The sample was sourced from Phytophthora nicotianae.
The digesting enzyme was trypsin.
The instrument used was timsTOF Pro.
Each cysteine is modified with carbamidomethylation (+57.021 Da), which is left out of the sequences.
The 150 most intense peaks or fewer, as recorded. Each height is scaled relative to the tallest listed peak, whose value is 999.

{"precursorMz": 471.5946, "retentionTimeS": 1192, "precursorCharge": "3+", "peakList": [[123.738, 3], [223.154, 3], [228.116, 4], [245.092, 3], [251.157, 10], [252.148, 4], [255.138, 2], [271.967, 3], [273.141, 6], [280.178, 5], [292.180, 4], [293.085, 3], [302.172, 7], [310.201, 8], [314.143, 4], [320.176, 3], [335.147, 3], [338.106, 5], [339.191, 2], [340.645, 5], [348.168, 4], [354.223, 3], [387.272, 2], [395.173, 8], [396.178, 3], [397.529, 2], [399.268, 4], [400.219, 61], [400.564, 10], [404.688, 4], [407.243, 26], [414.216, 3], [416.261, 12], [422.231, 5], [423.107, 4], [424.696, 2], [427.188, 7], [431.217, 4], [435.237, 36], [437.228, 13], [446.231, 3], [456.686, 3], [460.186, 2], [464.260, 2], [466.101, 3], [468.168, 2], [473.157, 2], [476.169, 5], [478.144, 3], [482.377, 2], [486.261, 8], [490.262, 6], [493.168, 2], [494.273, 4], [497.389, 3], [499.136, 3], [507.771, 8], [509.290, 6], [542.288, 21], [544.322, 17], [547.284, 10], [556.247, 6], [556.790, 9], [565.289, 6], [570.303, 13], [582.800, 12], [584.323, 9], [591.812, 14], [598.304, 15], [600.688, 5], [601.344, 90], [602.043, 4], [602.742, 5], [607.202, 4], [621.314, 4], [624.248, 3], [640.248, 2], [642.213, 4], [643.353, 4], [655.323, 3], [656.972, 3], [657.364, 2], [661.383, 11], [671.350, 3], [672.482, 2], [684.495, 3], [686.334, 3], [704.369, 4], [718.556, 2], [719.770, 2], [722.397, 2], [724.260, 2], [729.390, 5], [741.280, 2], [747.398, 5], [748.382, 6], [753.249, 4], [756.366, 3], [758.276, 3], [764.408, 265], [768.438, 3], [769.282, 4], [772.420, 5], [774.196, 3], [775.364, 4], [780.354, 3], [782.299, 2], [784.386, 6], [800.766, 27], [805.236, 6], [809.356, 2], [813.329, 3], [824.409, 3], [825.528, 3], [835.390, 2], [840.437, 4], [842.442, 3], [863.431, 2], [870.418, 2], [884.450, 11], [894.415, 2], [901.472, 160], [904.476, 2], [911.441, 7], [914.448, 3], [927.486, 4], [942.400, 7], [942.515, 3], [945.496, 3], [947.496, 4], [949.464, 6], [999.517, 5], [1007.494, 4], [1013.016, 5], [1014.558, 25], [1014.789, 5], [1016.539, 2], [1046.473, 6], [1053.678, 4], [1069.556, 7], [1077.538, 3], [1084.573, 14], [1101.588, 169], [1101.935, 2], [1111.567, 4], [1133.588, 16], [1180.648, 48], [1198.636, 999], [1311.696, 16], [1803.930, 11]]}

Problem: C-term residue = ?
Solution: Arginine [R].

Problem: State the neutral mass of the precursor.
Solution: 1411.762 Da, found by subtracting 1.00728 from the m/z and multiplying the difference by 3.

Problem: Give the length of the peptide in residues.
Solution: Length: 12 residues.

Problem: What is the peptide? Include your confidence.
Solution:
- TLPSLHYGQQLR 0.99

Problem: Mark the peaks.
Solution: 416.261 -> y3; 544.322 -> y4; 601.344 -> y5; 764.408 -> y6; 901.472 -> y7; 1014.558 -> y8; 507.771 -> y8++; 1101.588 -> y9; 1198.636 -> y10; 400.219 -> y10+++; 1311.696 -> y11; 435.237 -> b8++; 584.323 -> y5-NH3; 884.450 -> y7-NH3; 1084.573 -> y9-NH3; 542.288 -> y9-H2O++; 1180.648 -> y10-H2O; 490.262 -> b9-H2O++; 414.216 -> int LHY; 598.304 -> int PSLHY; 655.323 -> int PSLHYG